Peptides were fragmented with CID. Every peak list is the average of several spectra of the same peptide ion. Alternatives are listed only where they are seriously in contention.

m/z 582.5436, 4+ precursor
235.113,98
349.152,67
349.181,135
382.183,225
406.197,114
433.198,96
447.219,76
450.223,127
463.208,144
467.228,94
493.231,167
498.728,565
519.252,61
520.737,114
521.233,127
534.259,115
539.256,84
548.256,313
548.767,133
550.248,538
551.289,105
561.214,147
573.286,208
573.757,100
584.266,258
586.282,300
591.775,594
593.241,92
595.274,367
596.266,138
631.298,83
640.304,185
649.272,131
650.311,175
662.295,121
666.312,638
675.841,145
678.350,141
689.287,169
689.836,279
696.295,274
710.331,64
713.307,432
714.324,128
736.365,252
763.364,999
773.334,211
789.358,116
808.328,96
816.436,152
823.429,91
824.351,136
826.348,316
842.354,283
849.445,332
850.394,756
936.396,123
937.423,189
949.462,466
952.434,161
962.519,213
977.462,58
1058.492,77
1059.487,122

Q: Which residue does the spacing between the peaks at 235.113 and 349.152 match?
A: The gap comes to 114.039. The residue that fits is asparagine (N), residue mass 114.043.

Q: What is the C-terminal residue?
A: R, arginine.

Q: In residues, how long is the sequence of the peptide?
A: Residue count: 22.

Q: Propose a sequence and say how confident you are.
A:
  HPNPAGDHVAVSPVVSPAEYQR [99%]

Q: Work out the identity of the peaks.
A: 235.11 = b_2; 349.15 = b_3; 382.18 = y_6^2; 463.21 = b_9^2; 498.73 = b_10^2; 539.26 = b_11-H2O^2; 548.26 = b_11^2; 548.77 = b_11^2 M+1; 573.29 = y_10^2; 591.78 = b_12^2; 595.27 = y_4; 631.30 = b_13-H2O^2; 640.30 = b_13^2; 649.27 = y_5-NH3; 666.31 = y_5; 689.29 = b_7; 689.84 = b_14^2; 763.36 = y_6; 808.33 = b_8-H2O; 826.35 = b_8; 850.39 = y_7; 949.46 = y_8

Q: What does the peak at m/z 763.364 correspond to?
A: The signal at m/z 763.364 corresponds to y_6, namely the last 6 residues (PAEYQR), charge 1+.

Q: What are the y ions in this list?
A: y4, y5, y6, y7, y8 and y10.